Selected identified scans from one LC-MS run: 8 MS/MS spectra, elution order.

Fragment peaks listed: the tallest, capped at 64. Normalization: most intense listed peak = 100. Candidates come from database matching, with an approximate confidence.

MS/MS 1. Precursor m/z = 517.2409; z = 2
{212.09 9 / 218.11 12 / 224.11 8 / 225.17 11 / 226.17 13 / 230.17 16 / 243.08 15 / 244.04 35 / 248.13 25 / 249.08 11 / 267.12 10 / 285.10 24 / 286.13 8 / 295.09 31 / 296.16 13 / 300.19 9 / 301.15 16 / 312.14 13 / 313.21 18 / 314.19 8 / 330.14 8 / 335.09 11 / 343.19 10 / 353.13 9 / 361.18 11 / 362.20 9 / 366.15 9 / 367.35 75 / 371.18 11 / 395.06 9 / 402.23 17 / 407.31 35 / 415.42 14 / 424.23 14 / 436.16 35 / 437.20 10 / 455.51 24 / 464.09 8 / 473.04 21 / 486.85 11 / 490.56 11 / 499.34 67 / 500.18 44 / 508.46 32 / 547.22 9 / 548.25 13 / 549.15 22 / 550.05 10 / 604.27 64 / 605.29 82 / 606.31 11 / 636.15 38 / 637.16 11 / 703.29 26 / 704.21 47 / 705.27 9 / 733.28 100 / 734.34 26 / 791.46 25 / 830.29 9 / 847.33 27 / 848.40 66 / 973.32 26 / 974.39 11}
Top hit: ADNPSLTC(cam)R - almost certain
Molecular formula: C40H68N14O16S | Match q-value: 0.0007 | Order taken from the database: A1-D2, C8-R9
Ions assigned: 335.09 = y2; 436.16 = y3; 549.15 = y4; 636.15 = y5; 733.28 = y6; 367.35 = y6(2+); 847.33 = y7; 424.23 = y7(2+); 301.15 = b3; 830.29 = y7-NH3; 508.46 = p-H2O(2+); 437.20 = y3+i; 550.05 = y4+i; 637.16 = y5+i; 734.34 = y6+i

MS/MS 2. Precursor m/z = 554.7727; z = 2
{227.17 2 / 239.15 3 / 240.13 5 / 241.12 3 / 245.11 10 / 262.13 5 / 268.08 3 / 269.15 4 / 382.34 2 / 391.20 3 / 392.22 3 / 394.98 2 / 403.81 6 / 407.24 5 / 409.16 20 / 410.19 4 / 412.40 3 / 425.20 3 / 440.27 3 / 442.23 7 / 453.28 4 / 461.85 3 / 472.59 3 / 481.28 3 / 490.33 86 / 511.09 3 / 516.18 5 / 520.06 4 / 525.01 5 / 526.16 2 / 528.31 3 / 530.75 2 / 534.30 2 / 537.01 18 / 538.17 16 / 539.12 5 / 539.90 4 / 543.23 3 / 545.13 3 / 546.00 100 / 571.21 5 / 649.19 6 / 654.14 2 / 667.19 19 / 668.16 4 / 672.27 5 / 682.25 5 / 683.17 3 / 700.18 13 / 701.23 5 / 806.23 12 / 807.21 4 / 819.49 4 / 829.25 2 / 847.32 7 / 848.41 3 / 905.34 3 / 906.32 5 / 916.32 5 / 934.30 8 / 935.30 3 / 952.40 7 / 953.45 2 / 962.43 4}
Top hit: EGVREEFSR - almost certain
Molecular formula: C46H73N15O17 | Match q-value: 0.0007 | Order taken from the database: G2-R4
Ions assigned: 262.13 = y2; 409.16 = y3; 538.17 = y4; 667.19 = y5; 490.33 = y8(2+); 442.23 = b4; 571.21 = b5; 700.18 = b6; 847.32 = b7; 934.30 = b8; 245.11 = y2-NH3; 391.20 = y3-H2O; 649.19 = y5-H2O; 806.23 = y6-NH3; 905.34 = y7-NH3; 962.43 = y8-NH3; 268.08 = b3-H2O; 425.20 = b4-NH3; 682.25 = b6-H2O; 829.25 = b7-H2O; 916.32 = b8-H2O; 543.23 = a5; 672.27 = a6; 906.32 = a8; 546.00 = p-H2O(2+); 410.19 = y3+i; 539.12 = y4+i; 668.16 = y5+i; 701.23 = b6+i; 807.21 = y6-NH3+i; 848.41 = b7+i; 935.30 = b8+i

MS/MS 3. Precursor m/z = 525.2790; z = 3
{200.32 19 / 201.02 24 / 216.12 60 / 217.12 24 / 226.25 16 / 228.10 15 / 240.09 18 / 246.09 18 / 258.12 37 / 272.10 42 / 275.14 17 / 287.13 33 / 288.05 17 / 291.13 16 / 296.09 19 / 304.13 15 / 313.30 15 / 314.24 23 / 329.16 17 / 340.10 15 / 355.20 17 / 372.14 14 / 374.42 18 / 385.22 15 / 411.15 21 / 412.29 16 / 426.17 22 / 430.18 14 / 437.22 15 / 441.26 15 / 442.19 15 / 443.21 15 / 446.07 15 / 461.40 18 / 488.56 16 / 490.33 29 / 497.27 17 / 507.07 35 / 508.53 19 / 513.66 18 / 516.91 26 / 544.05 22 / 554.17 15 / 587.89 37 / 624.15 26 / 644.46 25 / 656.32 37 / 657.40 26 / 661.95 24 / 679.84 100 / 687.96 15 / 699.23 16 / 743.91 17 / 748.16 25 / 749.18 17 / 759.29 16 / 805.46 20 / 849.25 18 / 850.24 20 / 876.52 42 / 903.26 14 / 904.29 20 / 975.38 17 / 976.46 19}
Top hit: SQALAQVQGHLHER - almost certain
Molecular formula: C66H108N24O21 | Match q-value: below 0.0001 | Order taken from the database: A5-Q6, Q8-G9, E13-R14
Ions assigned: 304.13 = y2; 441.26 = y3; 554.17 = y4; 876.52 = y7; 975.38 = y8; 488.56 = y8(2+); 587.89 = y10(2+); 644.46 = y11(2+); 679.84 = y12(2+); 743.91 = y13(2+); 216.12 = b2; 287.13 = b3; 442.19 = b9(2+)

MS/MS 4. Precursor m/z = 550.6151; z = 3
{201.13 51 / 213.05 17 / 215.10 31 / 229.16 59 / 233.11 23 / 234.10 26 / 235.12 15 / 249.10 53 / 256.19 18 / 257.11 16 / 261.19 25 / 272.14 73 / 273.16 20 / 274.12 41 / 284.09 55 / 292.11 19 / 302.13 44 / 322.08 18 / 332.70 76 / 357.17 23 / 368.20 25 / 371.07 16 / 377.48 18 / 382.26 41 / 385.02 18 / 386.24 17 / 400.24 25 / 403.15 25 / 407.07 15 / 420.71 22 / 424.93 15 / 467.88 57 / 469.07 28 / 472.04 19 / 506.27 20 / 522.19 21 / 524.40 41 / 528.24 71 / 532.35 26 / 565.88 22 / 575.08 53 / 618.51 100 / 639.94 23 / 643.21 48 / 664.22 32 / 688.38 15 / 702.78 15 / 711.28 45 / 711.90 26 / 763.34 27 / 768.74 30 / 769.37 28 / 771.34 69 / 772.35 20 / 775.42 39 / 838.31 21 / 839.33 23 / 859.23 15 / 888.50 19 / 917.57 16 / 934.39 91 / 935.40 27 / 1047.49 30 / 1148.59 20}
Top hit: IDWSTLYQDQKPR - almost certain
Molecular formula: C74H112N20O23 | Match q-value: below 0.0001 | Order taken from the database: P12-R13
Ions assigned: 272.14 = y2; 400.24 = y3; 528.24 = y4; 643.21 = y5; 322.08 = y5(2+); 771.34 = y6; 934.39 = y7; 467.88 = y7(2+); 1047.49 = y8; 524.40 = y8(2+); 1148.59 = y9; 575.08 = y9(2+); 618.51 = y10(2+); 711.28 = y11(2+); 768.74 = y12(2+); 229.16 = b2; 382.26 = y3-H2O; 565.88 = y9-H2O(2+); 201.13 = a2; 772.35 = y6+i; 935.40 = y7+i

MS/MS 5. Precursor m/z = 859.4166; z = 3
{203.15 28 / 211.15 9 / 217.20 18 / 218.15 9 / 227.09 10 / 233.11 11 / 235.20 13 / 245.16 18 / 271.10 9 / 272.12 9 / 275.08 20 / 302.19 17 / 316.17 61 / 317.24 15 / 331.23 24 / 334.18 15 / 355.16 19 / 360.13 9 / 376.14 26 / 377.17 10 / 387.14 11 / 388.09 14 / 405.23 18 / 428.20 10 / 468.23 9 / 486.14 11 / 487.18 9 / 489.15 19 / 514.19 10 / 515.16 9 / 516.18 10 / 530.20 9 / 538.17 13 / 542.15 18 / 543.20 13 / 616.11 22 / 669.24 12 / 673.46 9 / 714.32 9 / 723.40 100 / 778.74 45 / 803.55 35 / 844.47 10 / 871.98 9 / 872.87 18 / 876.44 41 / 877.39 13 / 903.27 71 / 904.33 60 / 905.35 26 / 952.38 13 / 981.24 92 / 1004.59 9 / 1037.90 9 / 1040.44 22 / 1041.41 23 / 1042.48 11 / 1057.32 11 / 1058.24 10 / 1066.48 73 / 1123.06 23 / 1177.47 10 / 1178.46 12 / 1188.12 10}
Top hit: TTMLGLGC(cam)GLQPGLHHPHMTFDR - highly likely
Molecular formula: C111H174N34O31S3 | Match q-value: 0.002 | Order taken from the database: L4-G7, G9-L10, Q11-L14, P17-H18, T20-R23
Ions assigned: 538.17 = y4; 669.24 = y5; 903.27 = y7; 1040.44 = y8; 1177.47 = y9; 871.98 = y15(2+); 952.38 = y16(2+); 203.15 = b2; 334.18 = b3; 1004.59 = b10; 316.17 = b3-H2O; 486.14 = b5-H2O

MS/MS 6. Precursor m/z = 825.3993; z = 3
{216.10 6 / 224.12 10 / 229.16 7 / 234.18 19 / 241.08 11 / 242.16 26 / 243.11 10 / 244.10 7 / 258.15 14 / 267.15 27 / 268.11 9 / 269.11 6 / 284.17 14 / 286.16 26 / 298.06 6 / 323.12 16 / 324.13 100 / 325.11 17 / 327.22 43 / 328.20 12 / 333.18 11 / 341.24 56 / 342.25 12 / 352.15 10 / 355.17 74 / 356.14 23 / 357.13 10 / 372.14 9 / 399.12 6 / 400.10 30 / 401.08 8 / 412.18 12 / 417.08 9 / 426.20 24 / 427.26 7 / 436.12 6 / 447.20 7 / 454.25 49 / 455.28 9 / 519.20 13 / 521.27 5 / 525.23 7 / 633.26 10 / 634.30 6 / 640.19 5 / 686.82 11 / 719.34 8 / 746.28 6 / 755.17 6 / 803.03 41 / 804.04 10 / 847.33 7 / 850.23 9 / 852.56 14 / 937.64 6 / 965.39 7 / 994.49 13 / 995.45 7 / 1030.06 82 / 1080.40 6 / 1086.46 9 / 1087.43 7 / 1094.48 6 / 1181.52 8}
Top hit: GGNGMPSGLVPADKLDDMAEWVSK - almost certain
Molecular formula: C106H168N28O36S2 | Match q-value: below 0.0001 | Order taken from the database: G1-N3, P6-S7, G8-V10, P11-L15, A19-E20, S23-K24
Ions assigned: 234.18 = y2; 333.18 = y3; 519.20 = y4; 719.34 = y6; 850.23 = y7; 965.39 = y8; 1080.40 = y9; 803.03 = y14(2+); 937.64 = y17(2+); 686.82 = y19(3+); 229.16 = b3; 286.16 = b4; 417.08 = b5; 216.10 = y2-H2O; 399.12 = b5-H2O; 400.10 = b5-NH3; 640.19 = b8-H2O; 852.56 = y15(2+) or b10-H2O; 401.08 = b5-NH3+i

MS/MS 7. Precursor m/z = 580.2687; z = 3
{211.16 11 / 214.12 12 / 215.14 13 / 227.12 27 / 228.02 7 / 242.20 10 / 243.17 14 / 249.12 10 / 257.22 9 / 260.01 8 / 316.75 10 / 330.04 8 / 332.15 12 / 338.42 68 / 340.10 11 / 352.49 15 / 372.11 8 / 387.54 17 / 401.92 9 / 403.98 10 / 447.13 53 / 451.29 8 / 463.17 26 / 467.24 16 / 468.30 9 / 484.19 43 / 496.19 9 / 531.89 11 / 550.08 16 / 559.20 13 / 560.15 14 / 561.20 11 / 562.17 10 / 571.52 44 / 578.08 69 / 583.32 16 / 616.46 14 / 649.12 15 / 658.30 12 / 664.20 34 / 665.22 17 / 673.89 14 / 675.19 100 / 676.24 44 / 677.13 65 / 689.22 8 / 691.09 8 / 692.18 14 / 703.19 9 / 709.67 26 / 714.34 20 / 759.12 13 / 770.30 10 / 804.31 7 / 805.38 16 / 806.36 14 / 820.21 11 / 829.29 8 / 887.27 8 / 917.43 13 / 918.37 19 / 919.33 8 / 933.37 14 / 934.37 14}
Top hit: YIQFAFYMPDNSSR - highly likely
Molecular formula: C80H111N19O23S | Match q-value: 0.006 | Order taken from the database: Y1-F6, N11-R14
Ions assigned: 463.17 = y4; 578.08 = y5; 675.19 = y6; 338.42 = y6(2+); 403.98 = y7(2+); 770.30 = b6; 933.37 = b7; 467.24 = b7(2+); 560.15 = y5-H2O; 260.01 = b2-NH3; 249.12 = a2; 676.24 = y6+i

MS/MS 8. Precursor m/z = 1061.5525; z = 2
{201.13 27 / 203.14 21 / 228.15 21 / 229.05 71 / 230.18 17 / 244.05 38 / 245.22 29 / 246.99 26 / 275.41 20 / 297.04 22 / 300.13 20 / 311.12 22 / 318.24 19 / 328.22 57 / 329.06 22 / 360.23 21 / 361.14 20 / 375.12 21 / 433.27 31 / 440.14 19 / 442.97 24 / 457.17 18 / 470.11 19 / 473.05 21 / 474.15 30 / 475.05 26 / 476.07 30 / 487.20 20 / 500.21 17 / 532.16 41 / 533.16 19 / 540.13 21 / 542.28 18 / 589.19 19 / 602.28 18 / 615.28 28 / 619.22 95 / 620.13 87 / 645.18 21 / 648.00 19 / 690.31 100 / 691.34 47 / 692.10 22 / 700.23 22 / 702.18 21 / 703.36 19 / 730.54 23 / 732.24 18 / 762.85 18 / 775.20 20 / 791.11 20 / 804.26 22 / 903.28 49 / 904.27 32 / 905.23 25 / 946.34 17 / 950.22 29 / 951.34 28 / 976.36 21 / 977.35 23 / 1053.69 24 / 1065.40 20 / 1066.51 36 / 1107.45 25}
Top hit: VMENMDAIIEFVDQLVKK - highly likely
Molecular formula: C94H156N22O29S2 | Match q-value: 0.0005 | Order taken from the database: V1-E3, M5-A7, I8-E10, F11-V12, L15-K18
Ions assigned: 487.20 = y4; 615.28 = y5; 730.54 = y6; 976.36 = y8; 360.23 = b3; 474.15 = b4; 791.11 = b7; 457.17 = b4-NH3; 702.18 = b6-H2O; 203.14 = a2

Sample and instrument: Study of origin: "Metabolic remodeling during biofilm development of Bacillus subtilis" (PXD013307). The sample was sourced from Bacillus subtilis subsp. subtilis NCIB 3610 = ATCC 6051 = DSM 10. The sample: strain: NCIB 3610; material: pellicle biofilm cells; time: 28 h. The peptides result from digestion with trypsin. The experiment used HCD for fragmentation. Fragments were measured at unit resolution, so match them within 0.5 m/z.